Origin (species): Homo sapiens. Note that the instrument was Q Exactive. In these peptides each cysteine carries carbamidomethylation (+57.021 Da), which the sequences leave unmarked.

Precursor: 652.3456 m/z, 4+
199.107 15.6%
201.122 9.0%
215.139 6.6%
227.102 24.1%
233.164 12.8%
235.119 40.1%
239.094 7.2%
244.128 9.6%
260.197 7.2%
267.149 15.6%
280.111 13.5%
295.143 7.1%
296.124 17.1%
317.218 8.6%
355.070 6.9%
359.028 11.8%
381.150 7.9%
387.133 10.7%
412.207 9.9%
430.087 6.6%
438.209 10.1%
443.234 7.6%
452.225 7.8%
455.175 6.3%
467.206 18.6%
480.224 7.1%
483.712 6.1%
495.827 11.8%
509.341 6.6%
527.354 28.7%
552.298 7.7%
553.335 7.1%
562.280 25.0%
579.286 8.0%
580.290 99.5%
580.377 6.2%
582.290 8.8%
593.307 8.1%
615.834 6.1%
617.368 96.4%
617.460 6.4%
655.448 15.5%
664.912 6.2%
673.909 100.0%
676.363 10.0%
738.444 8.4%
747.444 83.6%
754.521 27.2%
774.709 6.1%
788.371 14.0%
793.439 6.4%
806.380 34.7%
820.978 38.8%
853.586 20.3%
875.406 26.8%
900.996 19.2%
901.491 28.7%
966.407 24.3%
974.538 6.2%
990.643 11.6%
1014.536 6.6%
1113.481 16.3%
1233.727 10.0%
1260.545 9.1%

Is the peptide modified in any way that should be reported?
No reportable modification.

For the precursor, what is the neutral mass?
2605.353 Da, which is the difference m/z − 1.00728 multiplied by 4.

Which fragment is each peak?
| m/z | ion |
|---|---|
| 260.197 | y2 +IK |
| 317.218 | y3 +G |
| 527.354 | y5 +PL |
| 655.448 | y6 +K |
| 754.521 | y7 +V |
| 853.586 | y8 +V |
| 990.643 | y9 +H |
| 495.827 | y9++ |
| 553.335 | y10++ +D |
| 1233.727 | y12 +GA |
| 617.368 | y12++ |
| 673.909 | y13++ +L |
| 747.444 | y14++ +F |
| 820.978 | y15++ +F |
| 900.996 | y16++ +C |
| 676.363 | y18+++ +PE |
| 235.119 | b2 +HP |
| 467.206 | b4 +TM |
| 580.290 | b5 +L |
| 806.380 | b7 +PE |
| 966.407 | b8 +C |
| 483.712 | b8++ |
| 1113.481 | b9 +F |
| 1260.545 | b10 +F |
| 738.444 | y14-H2O++ |
| 562.280 | b5-H2O |
| 788.371 | b7-H2O |
| 552.298 | a5 |
| 199.107 | PT internal |
| 227.102 | PE internal |
| 267.149 | FF-CO internal |
| 295.143 | FF internal |
| 381.150 | GADH internal |
| 387.133 | PEC internal |
| 443.234 | PTML internal |
| 455.175 | CFF internal |
| 901.491 | y16++ isotope |

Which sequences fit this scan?
HPTMLPECFFLGADHVVKPLGIK [99%]